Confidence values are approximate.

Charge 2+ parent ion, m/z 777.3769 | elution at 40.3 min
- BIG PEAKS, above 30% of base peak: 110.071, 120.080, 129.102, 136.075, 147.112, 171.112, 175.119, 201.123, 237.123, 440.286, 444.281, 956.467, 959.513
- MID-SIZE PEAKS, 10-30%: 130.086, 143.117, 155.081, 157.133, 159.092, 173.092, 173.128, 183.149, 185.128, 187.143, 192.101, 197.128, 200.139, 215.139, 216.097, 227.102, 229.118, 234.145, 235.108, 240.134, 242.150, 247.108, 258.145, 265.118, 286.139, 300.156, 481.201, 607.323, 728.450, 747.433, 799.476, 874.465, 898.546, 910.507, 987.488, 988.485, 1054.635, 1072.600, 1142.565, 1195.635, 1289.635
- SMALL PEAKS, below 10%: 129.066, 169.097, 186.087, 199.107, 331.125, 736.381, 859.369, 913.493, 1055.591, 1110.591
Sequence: YTFSVGYEYPLSK
How sure: confident
Chemical formula: C75H104N14O22
Cleavages seen: 7 of 12
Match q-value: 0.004
Neutral mass: 1552.739 Da
Fragment assignments: 120.08 is immonium F, 129.10 is y(1)-H2O+, 130.09 is y(1)-NH3+, 136.08 is immonium Y, 147.11 is y(1)+, 234.15 is y(2)+, 237.12 is a(2)+, 247.11 is b(2)-H2O+, 265.12 is b(2)+, 444.28 is y(4)+, 481.20 is b(4)-H2O+, 736.38 is y(6)+, 956.47 is y(8)+, 1142.57 is y(10)+, 1289.64 is y(11)+

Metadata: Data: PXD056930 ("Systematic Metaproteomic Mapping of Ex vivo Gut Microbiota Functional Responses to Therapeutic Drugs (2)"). Conditions of this sample: organism: human gut metagenome; material: feces (ex vivo cultured gut microbiota). Cleaved with trypsin. Spectra were recorded on Orbitrap Exploris 480 using HCD fragmentation.